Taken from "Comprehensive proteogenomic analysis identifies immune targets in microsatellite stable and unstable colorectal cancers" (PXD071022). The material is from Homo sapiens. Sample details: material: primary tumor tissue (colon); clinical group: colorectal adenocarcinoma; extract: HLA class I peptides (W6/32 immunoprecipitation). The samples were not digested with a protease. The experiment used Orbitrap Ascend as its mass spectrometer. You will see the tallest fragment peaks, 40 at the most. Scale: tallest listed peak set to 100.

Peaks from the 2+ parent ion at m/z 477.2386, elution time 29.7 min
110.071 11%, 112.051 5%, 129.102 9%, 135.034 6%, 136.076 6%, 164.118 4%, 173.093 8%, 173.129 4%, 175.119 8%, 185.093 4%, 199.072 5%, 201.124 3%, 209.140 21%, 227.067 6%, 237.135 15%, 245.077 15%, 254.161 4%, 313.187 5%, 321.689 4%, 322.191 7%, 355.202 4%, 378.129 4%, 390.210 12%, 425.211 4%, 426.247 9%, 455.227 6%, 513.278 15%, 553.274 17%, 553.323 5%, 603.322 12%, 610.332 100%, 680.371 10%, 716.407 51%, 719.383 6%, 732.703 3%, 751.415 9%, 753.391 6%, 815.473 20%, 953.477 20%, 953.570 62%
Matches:
1) EDVPSGPPR (0.99)
Mods: none; Precursor error: +1.3 ppm; Bonds covered: 5 of 8; Measured neutral mass: 952.463 Da
Identified fragments: 610.332 y(6)+ | 953.477 prec+ | 513.278 y(5)+ | 245.077 b(2)+ | 426.247 y(4)+ | 175.119 y(1)+ | 227.067 b(2)-H2O+ | 254.161 y(2)-H2O+ | 355.202 y(7)++